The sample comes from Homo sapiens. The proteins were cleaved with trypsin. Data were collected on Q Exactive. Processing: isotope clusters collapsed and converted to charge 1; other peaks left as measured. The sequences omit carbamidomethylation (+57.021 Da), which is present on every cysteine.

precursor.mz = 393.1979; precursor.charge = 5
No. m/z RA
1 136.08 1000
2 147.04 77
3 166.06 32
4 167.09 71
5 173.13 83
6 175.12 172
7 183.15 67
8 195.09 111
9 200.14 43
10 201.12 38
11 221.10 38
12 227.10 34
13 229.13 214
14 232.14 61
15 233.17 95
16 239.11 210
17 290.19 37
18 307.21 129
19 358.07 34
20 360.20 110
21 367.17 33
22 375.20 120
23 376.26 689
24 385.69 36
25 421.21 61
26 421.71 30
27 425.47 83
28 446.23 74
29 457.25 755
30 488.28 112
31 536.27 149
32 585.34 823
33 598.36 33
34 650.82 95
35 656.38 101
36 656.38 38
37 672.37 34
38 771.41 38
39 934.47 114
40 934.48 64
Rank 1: YTHFLTQHYDAKPQGR
Estimated confidence: 0.99
Calculated monoisotopic mass: 1960.9544 Da
Precursor mass error: -0.6 ppm
Matched intensity: 50%
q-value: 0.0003
Source protein: Angiogenin (ANG, P03950)
Protein's organism: Homo sapiens
Neutral mass: 1960.953 Da
Residues the ladder does not order: Y1-L5, T6-Q7, A11-K12
Peak labels: 136.08 is imm. Y; 175.12 is y1; 200.14 is int. AK; 221.10 is int. TH-H2O; 229.13 is y4²⁺; 232.14 is y2; 239.11 is int. TH; 360.20 is y3; 367.17 is int. TQH; 457.25 is y4; 536.27 is y9²⁺; 650.82 is y11²⁺; 656.38 is y6; 771.41 is y7; 934.47 is y8